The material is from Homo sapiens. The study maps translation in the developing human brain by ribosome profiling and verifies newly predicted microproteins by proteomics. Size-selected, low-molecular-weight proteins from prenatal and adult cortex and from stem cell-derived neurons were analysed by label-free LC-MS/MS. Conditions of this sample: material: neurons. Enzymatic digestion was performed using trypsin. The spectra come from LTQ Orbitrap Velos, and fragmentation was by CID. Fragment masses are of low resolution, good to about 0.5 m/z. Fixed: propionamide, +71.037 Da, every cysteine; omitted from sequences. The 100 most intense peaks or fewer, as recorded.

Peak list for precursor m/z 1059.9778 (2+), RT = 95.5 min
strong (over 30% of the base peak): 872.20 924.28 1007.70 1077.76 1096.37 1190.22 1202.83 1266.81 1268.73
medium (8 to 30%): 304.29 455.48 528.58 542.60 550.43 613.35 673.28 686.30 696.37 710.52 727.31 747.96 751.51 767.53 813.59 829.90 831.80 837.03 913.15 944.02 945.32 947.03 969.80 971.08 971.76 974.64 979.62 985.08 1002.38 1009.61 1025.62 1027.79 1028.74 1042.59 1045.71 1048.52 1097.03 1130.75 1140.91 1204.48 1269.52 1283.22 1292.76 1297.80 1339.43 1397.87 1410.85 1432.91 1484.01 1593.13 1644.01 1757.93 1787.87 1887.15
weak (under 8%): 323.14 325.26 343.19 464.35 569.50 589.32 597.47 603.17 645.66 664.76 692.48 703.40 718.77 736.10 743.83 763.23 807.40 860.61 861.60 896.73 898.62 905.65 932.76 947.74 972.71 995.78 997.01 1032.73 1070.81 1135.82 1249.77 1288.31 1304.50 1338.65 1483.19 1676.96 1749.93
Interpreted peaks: 569.50 = a6, 589.32 = y5, 597.47 = b6, 898.62 = b9, 979.62 = y8, 1009.61 = b10-H2O, 1027.79 = b10, 1140.91 = b11, 1268.73 = b12, 1292.76 = y11, 1644.01 = b15, 1757.93 = b16, 1887.15 = b17
Candidate: SLGQNPTEAELQDM[+15.9949]INEVD - possible, 50%; alternatively none of these - possible, 50%
Measured neutral mass: 2117.941 Da